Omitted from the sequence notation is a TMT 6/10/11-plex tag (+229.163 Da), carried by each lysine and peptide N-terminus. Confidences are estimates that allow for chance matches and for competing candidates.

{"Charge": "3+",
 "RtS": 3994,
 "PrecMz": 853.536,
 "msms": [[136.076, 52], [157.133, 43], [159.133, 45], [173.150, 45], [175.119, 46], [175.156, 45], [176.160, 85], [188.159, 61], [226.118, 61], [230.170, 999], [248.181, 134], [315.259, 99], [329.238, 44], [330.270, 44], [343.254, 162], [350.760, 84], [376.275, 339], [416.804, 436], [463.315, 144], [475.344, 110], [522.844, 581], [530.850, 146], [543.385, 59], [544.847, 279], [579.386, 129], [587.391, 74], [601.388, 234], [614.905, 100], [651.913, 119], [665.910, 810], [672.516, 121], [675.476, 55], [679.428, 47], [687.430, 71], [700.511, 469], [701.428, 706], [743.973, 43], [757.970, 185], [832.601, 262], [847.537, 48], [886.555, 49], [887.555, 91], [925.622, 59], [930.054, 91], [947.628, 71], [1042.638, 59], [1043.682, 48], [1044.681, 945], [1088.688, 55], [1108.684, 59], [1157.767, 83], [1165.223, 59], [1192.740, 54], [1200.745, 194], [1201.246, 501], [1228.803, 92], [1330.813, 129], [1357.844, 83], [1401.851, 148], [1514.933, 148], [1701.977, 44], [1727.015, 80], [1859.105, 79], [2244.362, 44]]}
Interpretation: LKPQYLEALPDKVK (very high)
Modifications: only the fixed ones | Intensity explained: 79% | Bond coverage: 12 of 13 | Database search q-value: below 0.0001 | Order taken from the database: P3-Q4
Matched peaks: imm Y (136.076) | PQ internal (226.118) | intact tag (230.170) | a1 (315.259) | b1 (343.254) | b2^2 (350.760) | y1 (376.275) | y3^2 (416.804) | b4^2 (463.315) | y2 (475.344) | y5^2 (522.844) | b5^2 (544.847) | y6^2 (579.386) | b6^2 (601.388) | y7^2 (614.905) | b7^2 (665.910) | a2 (672.516) | y8^2 (679.428) | b2 (700.511) | b8^2 (701.428) | b9^2 (757.970) | y3 (832.601) | prec-H2O^3 (847.537) | b4 (925.622) | y12^2 (930.054) | y4 (947.628) | b12^2 (1042.638) | y5 (1044.681) | b5 (1088.688) | y13^2 (1108.684) | y6 (1157.767) | y7 (1228.803) | b7 (1330.813) | y8 (1357.844) | b8 (1401.851) | b9 (1514.933) | b11 (1727.015) | y12 (1859.105)

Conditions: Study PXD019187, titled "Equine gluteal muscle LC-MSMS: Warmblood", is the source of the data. Material from Equus caballus was analysed. The proteins were cleaved with trypsin. Run on Q Exactive HF.